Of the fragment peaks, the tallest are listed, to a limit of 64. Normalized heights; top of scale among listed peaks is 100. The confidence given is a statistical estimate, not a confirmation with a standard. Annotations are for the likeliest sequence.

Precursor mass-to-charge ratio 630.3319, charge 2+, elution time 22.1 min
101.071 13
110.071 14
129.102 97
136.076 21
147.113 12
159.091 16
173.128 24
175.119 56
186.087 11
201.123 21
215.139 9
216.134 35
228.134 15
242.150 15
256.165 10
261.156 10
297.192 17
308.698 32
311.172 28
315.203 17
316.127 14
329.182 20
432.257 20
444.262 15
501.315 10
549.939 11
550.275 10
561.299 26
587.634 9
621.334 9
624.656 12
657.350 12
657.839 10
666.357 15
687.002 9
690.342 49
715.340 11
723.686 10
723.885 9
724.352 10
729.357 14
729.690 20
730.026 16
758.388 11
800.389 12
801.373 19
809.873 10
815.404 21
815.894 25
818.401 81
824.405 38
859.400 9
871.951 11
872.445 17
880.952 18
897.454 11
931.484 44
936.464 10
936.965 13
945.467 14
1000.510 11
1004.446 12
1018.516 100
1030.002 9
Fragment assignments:
175.12: y1+ +R
432.26: y4+ +GSI
561.30: y5+ +E
690.34: y6+ +E
818.40: y7+ +Q
931.48: y8+ +L
1018.52: y9+ +S
242.15: b3+ +GAI
329.18: b4+ +S
800.39: y7-H2O+
801.37: y7-NH3+
1000.51: y9-H2O+
311.17: b4-H2O+
101.07: a2+
Candidate: GAISLQEEGSIR, confident, 99%
Modified residues: none; Error: -2.0 ppm; Bond coverage: 7 of 11; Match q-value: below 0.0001; Protein match: LamG domain-containing protein (Amuc_1989, B2UNT4); Organism: Akkermansia muciniphila; Stretches of unproven order: G1-I3, G9-I11

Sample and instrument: Source organism: Akkermansia muciniphila ATCC BAA-835. The proteins were cleaved with trypsin. The instrument was Orbitrap Exploris 480, and the fragmentation method was HCD.